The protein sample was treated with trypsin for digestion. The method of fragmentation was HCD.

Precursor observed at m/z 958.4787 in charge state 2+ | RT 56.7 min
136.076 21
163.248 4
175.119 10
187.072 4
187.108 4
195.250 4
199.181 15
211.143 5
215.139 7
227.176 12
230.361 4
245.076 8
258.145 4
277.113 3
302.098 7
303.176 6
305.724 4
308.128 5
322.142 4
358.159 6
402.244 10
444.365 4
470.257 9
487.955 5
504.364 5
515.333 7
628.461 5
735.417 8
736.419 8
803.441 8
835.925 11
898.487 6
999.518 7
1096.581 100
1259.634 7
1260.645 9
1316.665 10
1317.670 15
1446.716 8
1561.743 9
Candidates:
  LLEDEGYPTYGYLVQR [99%]
Modifications: none; Elemental formula: C88H130N20O28; Mass error: +3.4 ppm; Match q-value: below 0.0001; Stretches of unproven order: E3-E5, G11-Y12
Labelled peaks: 1096.581 y9 | 136.076 immonium Y | 199.181 a2 | 1317.670 y11 iso1 | 227.176 b2 | 1316.665 y11 | 175.119 y1 | 402.244 y3 | 1260.645 y10 iso1 | 735.417 y6 | 245.076 ED internal | 999.518 y8 | 515.333 y4 | 302.098 DEG internal | 1259.634 y10 | 303.176 y2 | 898.487 y7 | 358.159 LED internal | 187.072 EG internal | 322.142 TYG internal